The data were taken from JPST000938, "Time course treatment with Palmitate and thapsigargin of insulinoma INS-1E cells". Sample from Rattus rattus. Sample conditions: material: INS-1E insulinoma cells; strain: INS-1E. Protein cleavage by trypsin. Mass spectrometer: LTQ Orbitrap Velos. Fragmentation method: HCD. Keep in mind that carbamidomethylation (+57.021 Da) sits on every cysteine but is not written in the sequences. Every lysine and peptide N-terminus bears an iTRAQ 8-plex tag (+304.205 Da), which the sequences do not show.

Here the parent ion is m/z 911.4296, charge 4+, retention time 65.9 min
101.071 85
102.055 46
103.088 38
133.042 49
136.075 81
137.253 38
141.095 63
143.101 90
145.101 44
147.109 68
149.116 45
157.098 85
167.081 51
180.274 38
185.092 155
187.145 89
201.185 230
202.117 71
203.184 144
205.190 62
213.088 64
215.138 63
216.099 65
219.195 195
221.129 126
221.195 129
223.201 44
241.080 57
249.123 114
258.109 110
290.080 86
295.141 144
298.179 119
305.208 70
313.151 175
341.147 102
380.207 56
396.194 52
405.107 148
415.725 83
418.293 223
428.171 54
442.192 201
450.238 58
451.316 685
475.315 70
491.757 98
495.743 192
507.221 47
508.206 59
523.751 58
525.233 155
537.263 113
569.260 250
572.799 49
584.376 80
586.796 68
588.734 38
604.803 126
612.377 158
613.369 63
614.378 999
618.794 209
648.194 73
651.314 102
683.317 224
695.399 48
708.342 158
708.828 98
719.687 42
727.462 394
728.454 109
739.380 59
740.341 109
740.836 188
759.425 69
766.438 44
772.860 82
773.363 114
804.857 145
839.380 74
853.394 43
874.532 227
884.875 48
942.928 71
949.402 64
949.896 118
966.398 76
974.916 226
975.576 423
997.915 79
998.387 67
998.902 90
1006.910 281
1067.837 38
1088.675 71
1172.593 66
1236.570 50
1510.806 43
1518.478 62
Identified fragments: 101.07 immonium Q, 102.06 immonium E, 133.04 immonium C(cam), 136.08 immonium Y, 157.10 internal PS-CO, 167.08 internal PS-H2O, 185.09 internal PS, 187.15 internal TI-CO, 213.09 internal DP, 215.14 internal TI, 216.10 internal SQ, 221.13 internal TF-CO, 249.12 internal TF, 258.11 internal QE, 290.08 internal EC, 295.14 internal PSQ-H2O, 305.21 cleaved tag, 313.15 internal PSQ, 380.21 b4^2, 405.11 internal CED, 415.73 b5^2, 418.29 b1, 428.17 internal DPSQ, 442.19 internal PSQE, 451.32 y1, 475.32 b2, 495.74 b6^2, 569.26 b7^2, 584.38 a3, 612.38 b3, 613.37 b3 M+1, 614.38 y2, 618.79 b8^2, 683.32 b9^2, 727.46 y3, 728.45 y3 M+1, 740.34 b10^2, 740.84 b10^2 M+1, 759.43 b4, 804.86 b11^2, 874.53 y4, 884.88 b12^2, 949.40 b13^2, 949.90 b13^2 M+1, 975.58 y5, 997.92 b14-H2O^2, 998.39 b14-NH3^2, 998.90 b14-NH3^2 M+1, 1006.91 b14^2, 1088.68 y6, 1172.59 b8-CH4SO, 1236.57 b8
Putative IDs:
  LGHM(+15.99)ACM(+15.99)VENECEDPSQETITFLYK	99%
Formula: C141[13C]14H244N38[15N]2O52S4
Calculated mass: 3641.6972 Da
Error: -2.2 ppm
Bond coverage: 20 of 24
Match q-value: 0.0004
Measured neutral mass: 3641.689 Da
Order taken from the database: P15-T19